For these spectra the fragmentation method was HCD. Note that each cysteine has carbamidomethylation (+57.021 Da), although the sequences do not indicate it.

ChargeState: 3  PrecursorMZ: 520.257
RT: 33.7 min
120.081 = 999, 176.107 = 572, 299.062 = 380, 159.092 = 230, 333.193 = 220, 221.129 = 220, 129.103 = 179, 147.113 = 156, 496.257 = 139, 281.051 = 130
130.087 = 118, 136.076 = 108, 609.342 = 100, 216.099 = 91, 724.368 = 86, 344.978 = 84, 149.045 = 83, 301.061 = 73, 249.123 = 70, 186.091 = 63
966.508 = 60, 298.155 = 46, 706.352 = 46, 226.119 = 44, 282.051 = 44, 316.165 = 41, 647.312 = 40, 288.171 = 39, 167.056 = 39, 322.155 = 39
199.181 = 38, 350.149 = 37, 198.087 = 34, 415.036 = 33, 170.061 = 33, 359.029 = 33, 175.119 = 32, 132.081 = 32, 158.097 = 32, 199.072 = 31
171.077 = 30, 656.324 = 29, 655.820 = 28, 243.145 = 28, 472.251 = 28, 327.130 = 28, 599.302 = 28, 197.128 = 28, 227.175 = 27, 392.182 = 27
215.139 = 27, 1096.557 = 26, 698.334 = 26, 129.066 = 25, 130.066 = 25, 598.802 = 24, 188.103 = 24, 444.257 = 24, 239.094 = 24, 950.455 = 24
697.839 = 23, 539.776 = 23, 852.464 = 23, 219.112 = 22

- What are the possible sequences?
  FTNTENKDIYWK
Conf.: 0.99

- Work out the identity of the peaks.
  F immonium = 120.081, W immonium = 159.092, y2 = 333.193, a2 = 221.129, y1-H2O = 129.103, y1 = 147.113, y3 = 496.257, y1-NH3 = 130.087, Y immonium = 136.076, y4 = 609.342, int TN = 216.099, y5 = 724.368, b2 = 249.123, y7 = 966.508, y11^2 = 706.352, y2-NH3 = 316.165, y10-NH3^2 = 647.312, int YW-CO = 322.155, int YW = 350.149, int TN-H2O = 198.087, y10^2+i = 656.324, y10^2 = 655.820, int NK = 243.145, y9^2+i = 599.302, int DIY = 392.182, y9^2 = 598.802, int TN-CO = 188.103, y11-NH3^2 = 697.839, y6 = 852.464